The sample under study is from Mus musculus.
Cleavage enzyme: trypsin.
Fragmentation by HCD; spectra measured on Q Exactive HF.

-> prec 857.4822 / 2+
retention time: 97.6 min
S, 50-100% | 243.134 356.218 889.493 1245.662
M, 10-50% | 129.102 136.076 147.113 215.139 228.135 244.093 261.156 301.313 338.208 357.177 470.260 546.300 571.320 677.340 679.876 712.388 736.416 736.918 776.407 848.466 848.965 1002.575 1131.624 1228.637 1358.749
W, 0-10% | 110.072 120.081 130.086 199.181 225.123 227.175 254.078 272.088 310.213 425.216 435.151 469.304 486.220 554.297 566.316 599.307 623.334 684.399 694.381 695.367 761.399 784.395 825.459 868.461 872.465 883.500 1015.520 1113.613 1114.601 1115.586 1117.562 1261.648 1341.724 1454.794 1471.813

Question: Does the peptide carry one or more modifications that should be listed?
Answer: None to report.

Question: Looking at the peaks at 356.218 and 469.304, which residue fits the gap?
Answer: Between the peaks lies a gap of 113.086, matching leucine or isoleucine (L/I), for which the residue mass is 113.084.

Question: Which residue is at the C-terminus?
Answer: Lysine [K].

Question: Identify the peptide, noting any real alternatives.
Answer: ELIINEILVMRENK
Estimated probability: 99%
Next best: nothing close

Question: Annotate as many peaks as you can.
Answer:
129.102  y1-H2O
130.086  y1-NH3
147.113  y1
199.181  internal-LI-CO
215.139  a2
225.123  b2-H2O
227.175  internal-LI
228.135  internal-IN
243.134  b2
244.093  internal-NE
261.156  y2
338.208  b3-H2O
356.218  b3
357.177  internal-INE
469.304  b4
470.260  internal-IINE
546.300  y4
566.316  y9(2+)
623.334  y10(2+)
677.340  y5
679.876  y11(2+)
694.381  b6-H2O
695.367  b6-NH3
712.388  b6
736.416  y12(2+)
736.918  y12(2+) 13C
776.407  y6
848.965  precursor-NH3(2+)
872.465  y7-NH3
889.493  y7
1002.575  y8
1113.613  y9-H2O
1114.601  y9-NH3
1131.624  y9
1228.637  y10-NH3
1245.662  y10
1341.724  y11-NH3
1358.749  y11
1454.794  y12-NH3